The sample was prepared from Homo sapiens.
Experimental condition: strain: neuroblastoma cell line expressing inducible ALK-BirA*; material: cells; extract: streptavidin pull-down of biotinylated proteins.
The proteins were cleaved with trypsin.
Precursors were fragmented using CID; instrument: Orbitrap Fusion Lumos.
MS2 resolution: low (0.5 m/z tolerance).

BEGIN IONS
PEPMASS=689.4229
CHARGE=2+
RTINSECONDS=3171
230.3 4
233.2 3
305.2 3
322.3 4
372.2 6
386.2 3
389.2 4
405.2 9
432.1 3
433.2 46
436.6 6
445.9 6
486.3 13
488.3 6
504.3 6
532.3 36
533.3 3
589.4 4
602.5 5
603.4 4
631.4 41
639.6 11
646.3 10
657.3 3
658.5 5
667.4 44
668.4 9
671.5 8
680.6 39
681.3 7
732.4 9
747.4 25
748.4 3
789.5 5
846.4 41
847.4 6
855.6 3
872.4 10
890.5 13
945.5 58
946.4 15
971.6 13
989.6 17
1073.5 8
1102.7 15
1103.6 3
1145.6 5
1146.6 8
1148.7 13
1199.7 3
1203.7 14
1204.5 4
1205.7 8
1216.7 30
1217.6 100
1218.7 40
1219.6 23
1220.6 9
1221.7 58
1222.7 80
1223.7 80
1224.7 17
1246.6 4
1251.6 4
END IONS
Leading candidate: [TMTpro]-QVVTGTVLTR
Posterior probability: 99%
PTMs: a TMTpro tag on the N-terminus; Mass error: +0.0 ppm; Source protein: Protein ELYS (AHCTF1, Q8WYP5); Protein positions: 1042-1051; Species: Homo sapiens; Order not fixed by the main ion series: none
Annotated peaks:
ion	m/z
y9	945.5
b1	433.2
y8	846.4
b3	631.4
precursor-H2O++	680.6
b2	532.3
y7	747.4
b7	989.6
y9 13C	946.4
b8	1102.7
b9	1203.7
b7-H2O	971.6
b6	890.5
b6-H2O	872.4
y6	646.3
b4	732.4
a1	405.2
y8 13C	847.4
a2	504.3
y3-NH3	372.2
y4	488.3
b5	789.5
y3	389.2
b9 13C	1204.5
y5	589.4
y7 13C	748.4
b2 13C	533.3
b8 13C	1103.6